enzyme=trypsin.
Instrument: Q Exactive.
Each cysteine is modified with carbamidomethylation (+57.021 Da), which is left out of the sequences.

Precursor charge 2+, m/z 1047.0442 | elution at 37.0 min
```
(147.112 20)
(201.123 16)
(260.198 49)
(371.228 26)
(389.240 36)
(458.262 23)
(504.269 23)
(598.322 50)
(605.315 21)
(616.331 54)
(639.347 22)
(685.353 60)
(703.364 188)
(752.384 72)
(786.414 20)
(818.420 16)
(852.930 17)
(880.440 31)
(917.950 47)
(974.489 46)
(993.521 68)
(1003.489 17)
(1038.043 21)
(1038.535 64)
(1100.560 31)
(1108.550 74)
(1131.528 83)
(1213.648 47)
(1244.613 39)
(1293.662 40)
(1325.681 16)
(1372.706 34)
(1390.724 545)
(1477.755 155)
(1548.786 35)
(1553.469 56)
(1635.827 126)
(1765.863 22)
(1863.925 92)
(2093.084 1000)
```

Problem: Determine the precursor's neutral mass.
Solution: Using (m/z − 1.00728) × 2, the mass is 2092.074 Da.

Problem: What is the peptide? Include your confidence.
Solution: KTVESASPGKDIQFTDEIK, 99%

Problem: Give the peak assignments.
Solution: y1 = 147.11, y2 = 260.20, y3 = 389.24, y4 = 504.27, y5 = 605.32, y6 = 752.38, y7 = 880.44, y8 = 993.52, y9 = 1108.55, y11 = 1293.66, y12 = 1390.72, y13 = 1477.76, y14 = 1548.79, y15 = 1635.83, y15++ = 818.42, y17 = 1863.93, b4 = 458.26, b6 = 616.33, b7 = 703.36, b11 = 1100.56, b12 = 1213.65, b16++ = 852.93, y3-H2O = 371.23, y12-H2O = 1372.71, y18-NH3++ = 974.49, b6-H2O = 598.32, b7-H2O = 685.35, b15-H2O++ = 786.41, p-H2O++ = 1038.04, p-NH3++ = 1038.54, p = 2093.08, int(TV) = 201.12, int(PGKDIQ) = 639.35

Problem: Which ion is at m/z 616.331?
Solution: Assignment for m/z 616.331: b6, i.e. the first 6 residues (KTVESA), charge 1+.

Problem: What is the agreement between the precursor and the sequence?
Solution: Referenced to the computed m/z of 1047.0417, the error is +2.4 ppm.